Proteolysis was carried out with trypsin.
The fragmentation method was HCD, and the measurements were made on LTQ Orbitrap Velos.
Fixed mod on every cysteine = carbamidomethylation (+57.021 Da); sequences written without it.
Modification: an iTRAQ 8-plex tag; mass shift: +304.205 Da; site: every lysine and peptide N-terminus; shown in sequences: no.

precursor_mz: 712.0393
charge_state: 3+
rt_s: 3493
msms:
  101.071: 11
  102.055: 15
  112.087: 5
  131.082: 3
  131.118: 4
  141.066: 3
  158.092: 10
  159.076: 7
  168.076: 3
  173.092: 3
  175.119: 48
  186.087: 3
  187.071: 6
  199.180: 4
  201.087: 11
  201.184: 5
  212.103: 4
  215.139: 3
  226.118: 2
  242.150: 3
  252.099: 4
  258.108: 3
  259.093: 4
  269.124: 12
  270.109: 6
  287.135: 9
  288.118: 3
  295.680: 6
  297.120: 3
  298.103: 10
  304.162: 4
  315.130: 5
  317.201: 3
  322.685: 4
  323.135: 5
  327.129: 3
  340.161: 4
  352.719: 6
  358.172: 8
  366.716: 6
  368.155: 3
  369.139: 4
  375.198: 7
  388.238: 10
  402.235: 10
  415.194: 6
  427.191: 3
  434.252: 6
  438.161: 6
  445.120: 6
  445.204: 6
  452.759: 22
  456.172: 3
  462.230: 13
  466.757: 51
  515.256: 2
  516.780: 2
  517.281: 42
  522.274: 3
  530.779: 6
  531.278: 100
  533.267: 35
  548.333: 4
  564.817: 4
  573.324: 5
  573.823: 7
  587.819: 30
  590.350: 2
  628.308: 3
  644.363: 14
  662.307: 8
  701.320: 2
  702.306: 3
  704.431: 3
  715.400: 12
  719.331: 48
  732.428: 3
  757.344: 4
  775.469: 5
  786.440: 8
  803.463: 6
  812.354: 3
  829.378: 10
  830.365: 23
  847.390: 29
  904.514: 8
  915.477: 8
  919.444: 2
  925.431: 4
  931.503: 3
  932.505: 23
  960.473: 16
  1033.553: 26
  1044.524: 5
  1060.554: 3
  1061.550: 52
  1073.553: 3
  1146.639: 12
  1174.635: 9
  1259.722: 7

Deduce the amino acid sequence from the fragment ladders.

The uncharged mass of the precursor at m/z 712.0393 (3+) is 2133.096 Da.

y series from the C-terminal end, starting value H2O + H+ (19.018):
y1 175.119: +156.101 = R
y2 304.162: +129.043 = E
y3 375.198: +71.036 = A
y4 462.230: +87.032 = S
y5 533.267: +71.037 = A
y6 662.307: +129.040 = E
y7 719.331: +57.024 = G
y8 847.390: +128.059 = Q
y9 960.473: +113.083 = L/I
y10 1073.553: +113.080 = L/I
Intact peptide (MH+) less the final y ion: 1060.55 = a gap (residues unknown)

b ions in order from the N-terminus, measured from a proton (1.007):
b1 434.252: +433.245 = E with the terminal +304.21
b2 590.350: +156.098 = R
b4 732.428: +142.078 = tentatively A + A
b5 803.463: +71.035 = A
b6 932.505: +129.042 = E
b7 1061.550: +129.045 = E
b8 1174.635: +113.085 = L/I

Reading, N- to C-terminus: ER<gap 142.078>AEELLQGEASAER (unresolved stretches are given as masses). Read L as L or I.

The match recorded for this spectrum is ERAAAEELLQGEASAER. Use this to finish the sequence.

Gap 142.078 -> AA (142.074)
Peptide mass: 2133.097 Da (calculated).

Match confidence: very strong, 99%
Assigned peaks: 531.278 is b7++, 1061.550 is b7, 466.757 is b6++, 175.119 is y1, 719.331 is y7, 533.267 is y5, 587.819 is b8++, 847.390 is y8, 1033.553 is a7, 932.505 is b6, 830.365 is y8-NH3, 960.473 is y9, 102.055 is E immonium, 644.363 is b9++, 462.230 is y4, 1146.639 is a8, 715.400 is b4-NH3, 101.071 is Q immonium, 201.087 is AE internal, 158.092 is y1-NH3, 402.235 is b5++, 829.378 is y8-H2O, 1174.635 is b8, 287.135 is y2-NH3, 904.514 is a6, 915.477 is b6-NH3, 662.307 is y6, 358.172 is y3-NH3, 786.440 is b5-NH3, 375.198 is y3, 159.076 is AS internal, 434.252 is b1, 270.109 is EAS-H2O internal, 366.716 is b4++, 187.071 is GE internal, 803.463 is b5, 415.194 is y8-H2O++, 445.204 is y4-NH3, 295.680 is b2++, 573.324 is b2-NH3, 315.130 is QGE internal, 1044.524 is b7-NH3, 775.469 is a5, 112.087 is R-NH3 immonium, 322.685 is b3-NH3++, 304.162 is y2, 259.093 is EE internal, 522.274 is b7-H2O++, 186.087 is QG internal, 173.092 is AE-CO internal, 704.431 is a4, 732.428 is b4, 288.118 is EAS internal, 258.108 is GEA internal, 242.150 is LQ internal, 702.306 is y7-NH3, 131.082 is AS-CO internal, 1073.553 is y10, 141.066 is AS-H2O internal, 297.120 is QGE-H2O internal, 515.256 is y5-H2O, 701.320 is y7-H2O, 590.350 is b2